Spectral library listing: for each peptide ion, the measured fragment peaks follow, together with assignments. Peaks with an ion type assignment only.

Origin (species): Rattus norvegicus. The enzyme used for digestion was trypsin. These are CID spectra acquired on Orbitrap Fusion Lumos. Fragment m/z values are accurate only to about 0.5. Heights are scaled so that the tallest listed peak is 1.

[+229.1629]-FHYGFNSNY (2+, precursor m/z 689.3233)
1082.50: 0.04 <b7>
995.51: 0.08 <b6>
881.48: 0.14 <b5>
864.40: 0.05 <y7>
734.46: 0.06 <b4>
680.62: 0.83 <prec-H2O++>
677.37: 0.10 <b3>
599.12: 1.00 <b8++>
541.99: 0.23 <b7++>
514.31: 0.26 <b2>
498.34: 0.22 <b6++>
Reliability: 99%

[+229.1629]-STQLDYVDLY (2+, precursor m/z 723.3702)
1264.73: 0.04 <b9>
1152.62: 0.06 <b8 iso1>
1151.65: 1.00 <b8>
1036.57: 0.48 <b7>
937.50: 0.34 <b6>
774.40: 0.18 <b5>
714.41: 0.23 <prec-H2O++>
672.33: 0.06 <y5>
659.30: 0.10 <b4>
546.31: 0.06 <b3>
509.42: 0.08 <y4>
491.17: 0.05 <y4-H2O>
410.20: 0.15 <y3>
295.19: 0.05 <y2>
Reliability: 99%